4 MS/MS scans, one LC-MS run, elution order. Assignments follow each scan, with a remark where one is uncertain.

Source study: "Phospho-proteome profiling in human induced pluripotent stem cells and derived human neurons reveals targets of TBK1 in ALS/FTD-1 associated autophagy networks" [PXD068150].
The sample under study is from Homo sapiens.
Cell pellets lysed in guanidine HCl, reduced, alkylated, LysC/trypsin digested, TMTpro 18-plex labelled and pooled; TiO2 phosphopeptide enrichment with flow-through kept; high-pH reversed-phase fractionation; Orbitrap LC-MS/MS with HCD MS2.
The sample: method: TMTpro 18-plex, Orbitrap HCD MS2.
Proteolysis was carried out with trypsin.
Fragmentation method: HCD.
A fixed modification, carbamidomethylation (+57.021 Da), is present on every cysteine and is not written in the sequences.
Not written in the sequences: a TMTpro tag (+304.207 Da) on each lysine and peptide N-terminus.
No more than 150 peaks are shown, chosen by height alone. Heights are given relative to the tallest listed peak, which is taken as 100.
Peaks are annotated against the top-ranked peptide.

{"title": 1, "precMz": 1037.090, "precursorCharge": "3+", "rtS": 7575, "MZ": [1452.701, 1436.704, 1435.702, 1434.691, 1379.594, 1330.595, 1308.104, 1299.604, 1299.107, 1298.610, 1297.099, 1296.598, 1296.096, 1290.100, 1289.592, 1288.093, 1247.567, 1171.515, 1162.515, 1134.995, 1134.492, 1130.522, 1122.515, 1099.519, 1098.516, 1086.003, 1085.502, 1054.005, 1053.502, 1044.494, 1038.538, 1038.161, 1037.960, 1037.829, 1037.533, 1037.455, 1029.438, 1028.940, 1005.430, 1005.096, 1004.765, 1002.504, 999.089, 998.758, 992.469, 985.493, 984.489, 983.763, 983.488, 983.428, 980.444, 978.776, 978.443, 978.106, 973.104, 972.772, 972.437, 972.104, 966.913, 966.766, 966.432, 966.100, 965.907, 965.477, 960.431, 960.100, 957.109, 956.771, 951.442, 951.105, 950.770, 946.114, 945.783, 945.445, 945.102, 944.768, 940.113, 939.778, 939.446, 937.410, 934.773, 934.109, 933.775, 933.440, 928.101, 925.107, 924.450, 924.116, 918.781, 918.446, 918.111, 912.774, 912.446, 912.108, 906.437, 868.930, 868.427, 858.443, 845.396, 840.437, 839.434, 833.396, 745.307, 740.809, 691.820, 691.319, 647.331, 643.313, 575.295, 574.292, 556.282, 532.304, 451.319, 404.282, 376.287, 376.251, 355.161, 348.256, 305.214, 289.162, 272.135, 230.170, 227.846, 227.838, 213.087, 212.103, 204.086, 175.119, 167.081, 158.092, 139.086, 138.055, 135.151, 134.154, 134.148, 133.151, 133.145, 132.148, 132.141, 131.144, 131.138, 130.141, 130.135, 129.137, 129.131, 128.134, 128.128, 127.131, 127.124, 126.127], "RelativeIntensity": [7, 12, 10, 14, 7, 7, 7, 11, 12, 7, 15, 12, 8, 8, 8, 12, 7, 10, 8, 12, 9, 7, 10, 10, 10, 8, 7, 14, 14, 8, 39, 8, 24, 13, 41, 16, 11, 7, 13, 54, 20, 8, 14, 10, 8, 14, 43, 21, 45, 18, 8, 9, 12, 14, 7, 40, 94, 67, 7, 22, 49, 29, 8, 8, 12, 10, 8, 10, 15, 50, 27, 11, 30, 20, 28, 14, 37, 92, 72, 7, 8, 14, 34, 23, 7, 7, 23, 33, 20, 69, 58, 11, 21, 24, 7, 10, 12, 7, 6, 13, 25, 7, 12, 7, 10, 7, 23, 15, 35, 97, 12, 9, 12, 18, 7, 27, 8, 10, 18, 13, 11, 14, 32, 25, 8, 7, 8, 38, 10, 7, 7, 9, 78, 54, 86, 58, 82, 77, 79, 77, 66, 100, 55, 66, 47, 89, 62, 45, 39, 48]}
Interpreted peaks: reporter (126.127), reporter (127.124), reporter (127.131), reporter (128.128), reporter (128.134), reporter (129.131), reporter (129.137), reporter (130.135), reporter (130.141), reporter (131.138), reporter (131.144), reporter (132.141), reporter (132.148), reporter (133.145), reporter (133.151), reporter (134.148), reporter (134.154), reporter (135.151), y1-NH3 (158.092), y1 (175.119), y2-NH3 (272.135), y2 (289.162), tag ion (305.214), a1 (348.256), b1 (376.251), b3-H3PO4 (532.304), y5-H2O (556.282), y5 (574.292), y5 M+1 (575.295), y6-H3PO4 (643.313), b4-H3PO4 (647.331), b11-H3PO4++ (691.319), b11-H3PO4++ M+1 (691.820), b4 (745.307), b6-H3PO4 (833.396), y8-H3PO4 (839.434), y8-H3PO4 M+1 (840.437), y8 (937.410), b16-H3PO4++ (965.907), y10-H3PO4 (983.488), y10-H3PO4 M+1 (984.489), y10-H3PO4 M+2 (985.493), y11-H3PO4 (1098.516), y11-H3PO4 M+1 (1099.519)
Putative peptide: ASS(+79.97)DGEGTM(+15.99)SRPAS(+79.97)VDGSPVS(+79.97)PSTNR
Assignment confidence: very low
Runners-up: ASS(+79.97)DGEGTM(+15.99)S(+79.97)RPASVDGSPVS(+79.97)PSTNR [very low]; ASS(+79.97)DGEGT(+79.97)M(+15.99)SRPASVDGSPVS(+79.97)PSTNR [very low]
The site of the modification is ambiguous.

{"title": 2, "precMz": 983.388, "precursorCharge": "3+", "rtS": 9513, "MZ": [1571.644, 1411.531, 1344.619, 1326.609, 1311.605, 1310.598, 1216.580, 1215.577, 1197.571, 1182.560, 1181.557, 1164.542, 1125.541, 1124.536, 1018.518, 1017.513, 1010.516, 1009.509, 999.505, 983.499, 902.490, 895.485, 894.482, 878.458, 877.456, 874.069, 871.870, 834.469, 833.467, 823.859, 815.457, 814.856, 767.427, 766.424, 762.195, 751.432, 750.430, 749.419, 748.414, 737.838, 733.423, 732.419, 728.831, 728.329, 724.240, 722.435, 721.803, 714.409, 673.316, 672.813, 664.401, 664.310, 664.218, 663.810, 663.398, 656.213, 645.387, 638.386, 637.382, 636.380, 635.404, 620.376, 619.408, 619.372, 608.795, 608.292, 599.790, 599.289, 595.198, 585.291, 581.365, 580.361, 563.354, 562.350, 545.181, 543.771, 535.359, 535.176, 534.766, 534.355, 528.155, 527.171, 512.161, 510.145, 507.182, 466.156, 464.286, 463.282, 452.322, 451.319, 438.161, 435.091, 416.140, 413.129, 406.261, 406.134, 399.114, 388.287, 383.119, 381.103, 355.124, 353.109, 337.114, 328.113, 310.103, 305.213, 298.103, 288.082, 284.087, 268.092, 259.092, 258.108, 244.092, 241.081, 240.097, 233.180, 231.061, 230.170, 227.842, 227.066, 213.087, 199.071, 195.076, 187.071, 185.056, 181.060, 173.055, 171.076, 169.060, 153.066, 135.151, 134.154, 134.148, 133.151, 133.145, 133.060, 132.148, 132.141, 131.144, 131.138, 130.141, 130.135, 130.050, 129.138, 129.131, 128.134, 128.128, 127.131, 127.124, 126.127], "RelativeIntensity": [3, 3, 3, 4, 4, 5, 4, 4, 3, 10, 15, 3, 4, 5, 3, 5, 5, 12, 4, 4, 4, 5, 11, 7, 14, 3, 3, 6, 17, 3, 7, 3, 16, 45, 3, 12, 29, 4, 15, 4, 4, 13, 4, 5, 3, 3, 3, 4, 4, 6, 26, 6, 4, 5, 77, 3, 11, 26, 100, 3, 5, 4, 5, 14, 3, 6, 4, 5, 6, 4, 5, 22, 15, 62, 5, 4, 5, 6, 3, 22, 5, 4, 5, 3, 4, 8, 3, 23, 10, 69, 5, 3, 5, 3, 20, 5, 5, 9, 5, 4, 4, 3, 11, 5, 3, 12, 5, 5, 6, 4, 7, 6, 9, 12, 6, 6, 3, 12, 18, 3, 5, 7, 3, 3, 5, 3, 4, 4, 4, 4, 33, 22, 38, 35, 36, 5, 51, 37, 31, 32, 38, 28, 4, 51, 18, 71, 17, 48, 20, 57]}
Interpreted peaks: reporter (126.127), reporter (127.124), reporter (127.131), reporter (128.128), reporter (128.134), reporter (129.131), reporter (129.138), reporter (130.135), reporter (130.141), reporter (131.138), reporter (131.144), reporter (132.141), reporter (132.148), reporter (133.145), reporter (133.151), reporter (134.148), reporter (134.154), reporter (135.151), int(EG-H2O) (169.060), int(GD) (173.055), int(EG) (187.071), int(DD) (231.061), int(QE-H2O) (240.097), int(EE-H2O) (241.081), int(DQ) (244.092), int(QE) (258.108), int(EE) (259.092), int(GDD) (288.082), tag ion (305.213), b1 (406.261), int(GDDQ) (416.140), y1 (451.319), y1 M+1 (452.322), b2 (463.282), b2 M+1 (464.286), a3 (534.355), a3 M+1 (535.359), b3 (562.350), b3 M+1 (563.354), y2 (580.361), y2 M+1 (581.365), y3-H2O (619.372), y3-H2O M+1 (620.376), a4 (635.404), y3 (637.382), y3 M+1 (638.386), b4-H2O (645.387), b4 (663.398), a5 (722.435), b5-H2O (732.419), b5-H2O M+1 (733.423), y4-H2O (748.414), y4-H2O M+1 (749.419), b5 (750.430), b5 M+1 (751.432), y4 (766.424), y4 M+1 (767.427), b6-H3PO4 (833.467), b6-H3PO4 M+1 (834.469), y5-NH3 (877.456), y5-NH3 M+1 (878.458), y5 (894.482), y5 M+1 (895.485), y6 (1009.509), y6 M+1 (1010.516), y7 (1124.536), y7 M+1 (1125.541), y8 (1181.557), y8 M+1 (1182.560), y9 (1310.598), y9 M+1 (1311.605), b10-H3PO4 (1411.531)
Putative peptide: TGVTST(+79.97)S(+79.97)DS(+79.97)EEEGDDQEGEK
Assignment confidence: high

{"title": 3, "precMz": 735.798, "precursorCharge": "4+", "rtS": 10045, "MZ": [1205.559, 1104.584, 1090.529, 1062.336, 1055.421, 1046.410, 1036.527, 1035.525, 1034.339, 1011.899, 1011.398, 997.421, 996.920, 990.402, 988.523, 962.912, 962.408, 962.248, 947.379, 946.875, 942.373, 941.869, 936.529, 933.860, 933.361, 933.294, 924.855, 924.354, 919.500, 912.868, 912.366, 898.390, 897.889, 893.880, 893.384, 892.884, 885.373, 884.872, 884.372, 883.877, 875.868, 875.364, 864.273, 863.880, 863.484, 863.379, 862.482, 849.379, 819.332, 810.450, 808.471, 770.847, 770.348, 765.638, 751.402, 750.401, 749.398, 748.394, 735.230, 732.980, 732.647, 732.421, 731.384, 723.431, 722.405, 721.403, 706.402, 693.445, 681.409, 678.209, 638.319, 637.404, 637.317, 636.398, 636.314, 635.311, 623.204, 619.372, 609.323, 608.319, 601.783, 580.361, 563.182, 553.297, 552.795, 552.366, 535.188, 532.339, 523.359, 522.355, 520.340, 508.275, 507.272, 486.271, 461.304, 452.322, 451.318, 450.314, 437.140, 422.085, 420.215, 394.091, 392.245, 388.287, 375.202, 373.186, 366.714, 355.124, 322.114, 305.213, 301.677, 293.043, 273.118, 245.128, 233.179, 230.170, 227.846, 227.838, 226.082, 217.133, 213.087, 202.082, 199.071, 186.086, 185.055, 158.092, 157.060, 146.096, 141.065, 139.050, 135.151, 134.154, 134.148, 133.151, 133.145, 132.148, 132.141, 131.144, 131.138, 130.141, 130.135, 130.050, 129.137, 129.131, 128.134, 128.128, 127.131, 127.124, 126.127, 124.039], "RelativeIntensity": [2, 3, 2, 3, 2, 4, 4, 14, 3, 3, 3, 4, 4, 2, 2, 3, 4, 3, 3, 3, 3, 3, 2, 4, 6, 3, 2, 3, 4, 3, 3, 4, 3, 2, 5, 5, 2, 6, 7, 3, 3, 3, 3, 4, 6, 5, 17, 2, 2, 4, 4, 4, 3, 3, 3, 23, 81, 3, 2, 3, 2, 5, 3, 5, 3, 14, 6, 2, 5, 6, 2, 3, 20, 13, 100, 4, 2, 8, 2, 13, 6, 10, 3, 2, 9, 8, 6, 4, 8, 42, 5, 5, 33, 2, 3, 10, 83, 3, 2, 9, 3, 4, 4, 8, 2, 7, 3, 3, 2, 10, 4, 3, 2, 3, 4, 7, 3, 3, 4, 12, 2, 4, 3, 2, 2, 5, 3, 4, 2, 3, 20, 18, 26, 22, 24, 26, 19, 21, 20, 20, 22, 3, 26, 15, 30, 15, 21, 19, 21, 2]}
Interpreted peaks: reporter (126.127), reporter (127.124), reporter (127.131), reporter (128.128), reporter (128.134), reporter (129.131), reporter (129.137), reporter (130.135), reporter (130.141), reporter (131.138), reporter (131.144), reporter (132.141), reporter (132.148), reporter (133.145), reporter (133.151), reporter (134.148), reporter (134.154), reporter (135.151), int(NA-CO) (158.092), int(NA) (186.086), int(SN) (202.082), int(SNA) (273.118), tag ion (305.213), b1 (392.245), y1 (451.318), y1 M+1 (452.322), b2 (507.272), b2 M+1 (508.275), y2 (522.355), y2 M+1 (523.359), a3 (608.319), a3 M+1 (609.323), y3-NH3 (619.372), b3 (636.314), y3 (636.398), b3 M+1 (637.317), y3 M+1 (637.404), b3 M+2 (638.319), y4-NH3 (706.402), a4 (721.403), a4 M+1 (722.405), y4 (723.431), b4-H2O (731.384), b4 (749.398), b4 M+1 (750.401), b4 M+2 (751.402), b12-H3PO4++ (819.332), b5 (862.482), b5 M+1 (863.484), b14-H3PO4++ (912.366), b14-H3PO4++ M+1 (912.868), b6 (919.500), b7-H3PO4 (988.523)
Putative peptide: SDELLGS(+79.97)DDS(+79.97)HDGES(+79.97)ESNAK
Assignment confidence: high

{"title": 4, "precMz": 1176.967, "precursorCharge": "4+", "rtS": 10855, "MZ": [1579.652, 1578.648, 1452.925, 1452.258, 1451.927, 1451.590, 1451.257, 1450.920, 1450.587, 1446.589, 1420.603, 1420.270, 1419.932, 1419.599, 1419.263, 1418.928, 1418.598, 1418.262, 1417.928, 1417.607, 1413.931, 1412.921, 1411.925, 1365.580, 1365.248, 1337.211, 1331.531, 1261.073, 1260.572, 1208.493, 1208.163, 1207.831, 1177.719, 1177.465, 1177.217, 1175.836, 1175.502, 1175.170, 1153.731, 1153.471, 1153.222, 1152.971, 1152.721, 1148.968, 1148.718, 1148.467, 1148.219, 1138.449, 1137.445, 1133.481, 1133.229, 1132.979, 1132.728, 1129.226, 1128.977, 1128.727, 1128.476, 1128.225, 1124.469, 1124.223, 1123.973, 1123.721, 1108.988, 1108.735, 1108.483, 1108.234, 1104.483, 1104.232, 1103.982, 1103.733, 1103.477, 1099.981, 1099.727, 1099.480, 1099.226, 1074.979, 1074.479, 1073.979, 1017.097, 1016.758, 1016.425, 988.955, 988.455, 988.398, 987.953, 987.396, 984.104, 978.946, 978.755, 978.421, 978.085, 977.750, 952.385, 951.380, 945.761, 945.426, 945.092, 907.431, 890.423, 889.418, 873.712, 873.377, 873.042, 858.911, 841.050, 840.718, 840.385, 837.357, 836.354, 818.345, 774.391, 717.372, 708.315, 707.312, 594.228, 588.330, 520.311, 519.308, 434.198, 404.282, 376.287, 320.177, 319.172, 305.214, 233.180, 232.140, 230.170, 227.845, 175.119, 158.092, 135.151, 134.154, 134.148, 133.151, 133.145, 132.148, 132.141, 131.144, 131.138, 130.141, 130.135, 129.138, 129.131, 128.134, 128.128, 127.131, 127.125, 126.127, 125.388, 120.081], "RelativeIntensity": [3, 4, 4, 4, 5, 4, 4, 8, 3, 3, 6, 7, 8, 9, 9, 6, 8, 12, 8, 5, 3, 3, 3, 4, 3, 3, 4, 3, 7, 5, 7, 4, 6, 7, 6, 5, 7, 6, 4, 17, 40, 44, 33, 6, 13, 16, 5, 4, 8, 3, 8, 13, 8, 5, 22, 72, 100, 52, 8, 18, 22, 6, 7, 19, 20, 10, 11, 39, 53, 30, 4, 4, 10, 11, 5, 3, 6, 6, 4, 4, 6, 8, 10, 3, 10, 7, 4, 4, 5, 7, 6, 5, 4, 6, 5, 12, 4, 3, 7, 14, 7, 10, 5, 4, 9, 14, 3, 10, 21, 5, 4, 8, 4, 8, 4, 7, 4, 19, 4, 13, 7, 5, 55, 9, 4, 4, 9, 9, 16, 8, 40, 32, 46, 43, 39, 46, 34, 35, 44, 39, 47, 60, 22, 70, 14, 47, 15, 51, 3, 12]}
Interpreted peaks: immonium F (120.081), reporter (126.127), reporter (127.125), reporter (127.131), reporter (128.128), reporter (128.134), reporter (129.131), reporter (129.138), reporter (130.135), reporter (130.141), reporter (131.138), reporter (131.144), reporter (132.141), reporter (132.148), reporter (133.145), reporter (133.151), reporter (134.148), reporter (134.154), reporter (135.151), y1-NH3 (158.092), y1 (175.119), y2 (232.140), tag ion (305.214), y3 (319.172), y3 M+1 (320.177), a1 (376.287), b1 (404.282), y4 (434.198), b2 (519.308), b2 M+1 (520.311), b3-H3PO4 (588.330), y5 (594.228), y6 (707.312), y6 M+1 (708.315), b4-H3PO4 (717.372), b5-H3PO4 (774.391), y7-H2O (818.345), y7 (836.354), y7 M+1 (837.357), y12++ (858.911), y19+++ (873.042), y19+++ M+1 (873.377), y19+++ M+2 (873.712), b6-H3PO4 (889.418), b6-H3PO4 M+1 (890.423), y8 (951.380), y8 M+1 (952.385), y23+++ (977.750), y23+++ M+1 (978.085), y23+++ M+2 (978.421), y23+++ M+3 (978.755), y14-H2O++ (978.946), b6 (987.396), y14++ (987.953), b6 M+1 (988.398), y14++ M+1 (988.455), y14++ M+2 (988.955), y16++ (1073.979), y16++ M+1 (1074.479), y16++ M+2 (1074.979), y17-H3PO4++ (1108.483), y17-H3PO4++ M+1 (1108.988), y10 (1137.445), y10 M+1 (1138.449), y17-H2O++ (1148.467), y17-H2O++ M+1 (1148.968)
Putative peptide: VDS(+79.97)EGDFS(+79.97)ENDDAAGDFRS(+79.97)GDEEFKGEDELCDSGR
Assignment confidence: very high